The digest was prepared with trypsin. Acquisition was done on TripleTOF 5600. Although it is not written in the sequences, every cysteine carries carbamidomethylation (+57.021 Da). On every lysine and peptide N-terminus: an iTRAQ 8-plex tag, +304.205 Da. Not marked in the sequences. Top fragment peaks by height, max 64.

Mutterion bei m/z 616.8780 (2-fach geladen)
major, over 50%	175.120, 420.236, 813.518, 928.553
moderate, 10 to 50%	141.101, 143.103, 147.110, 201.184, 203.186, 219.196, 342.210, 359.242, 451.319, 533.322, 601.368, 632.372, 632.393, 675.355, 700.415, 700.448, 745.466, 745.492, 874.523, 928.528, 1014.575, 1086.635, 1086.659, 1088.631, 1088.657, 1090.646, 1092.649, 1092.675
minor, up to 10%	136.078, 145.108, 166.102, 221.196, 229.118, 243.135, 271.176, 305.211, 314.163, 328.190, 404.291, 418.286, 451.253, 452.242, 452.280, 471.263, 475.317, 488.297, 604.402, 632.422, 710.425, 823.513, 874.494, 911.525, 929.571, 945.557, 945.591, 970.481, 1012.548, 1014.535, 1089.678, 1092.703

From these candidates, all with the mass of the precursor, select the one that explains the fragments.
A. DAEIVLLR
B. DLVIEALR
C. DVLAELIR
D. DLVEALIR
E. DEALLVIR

B, which is DLVIEALR.

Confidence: 0.99
Matched peaks: {"175.120": "y1", "243.135": "int. IE", "271.176": "y2-NH3", "305.211": "intact tag", "342.210": "y3-NH3", "359.242": "y3", "420.236": "b1", "471.263": "y4-NH3", "533.322": "b2", "601.368": "y5", "604.402": "a3", "632.393": "b3", "700.448": "y6", "745.466": "b4", "813.518": "y7", "874.523": "b5", "945.557": "b6"}